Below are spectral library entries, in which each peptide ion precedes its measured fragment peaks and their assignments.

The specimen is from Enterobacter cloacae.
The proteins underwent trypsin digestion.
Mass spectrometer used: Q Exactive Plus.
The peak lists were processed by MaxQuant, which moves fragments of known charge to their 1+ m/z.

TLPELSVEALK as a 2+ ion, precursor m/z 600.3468
84.045 4 immonium E-H2O
84.081 6 immonium K-NH3
86.097 59 immonium L/I
101.071 4
102.056 5 immonium E
104.053 11
110.072 20
120.081 41
127.087 3
129.103 11 y1-H2O
130.087 7 y1-NH3
133.061 7
136.076 12
143.118 4
147.113 11 y1
158.101 8
159.092 3
175.120 10
185.092 4
185.166 4
186.092 3
187.145 51 a2
197.129 3 b2-H2O
199.108 16 int. PE-CO
201.124 3 int. LS
203.121 24
215.139 11 b2
227.103 25 int. PE
231.117 8
240.171 3
249.124 12
251.151 4
260.198 3 y2
277.119 6
289.162 5
296.197 5
331.234 3 y3
340.187 6 int. LPE
345.224 7
388.187 7
400.195 4
418.206 5
460.276 5 y4
468.294 3
559.347 4 y5
646.379 15 y6
649.371 3
655.331 3 int. PELSVE
713.378 15
726.366 5
759.463 30 y7
812.446 6
888.506 18 y8
939.489 19
967.544 4 y9-H2O
985.559 100 y9
996.477 3
1003.486 14
1076.552 7
1122.532 3
1140.539 3
1140.549 3
1612.869 7
1655.877 3
Match probability: 99%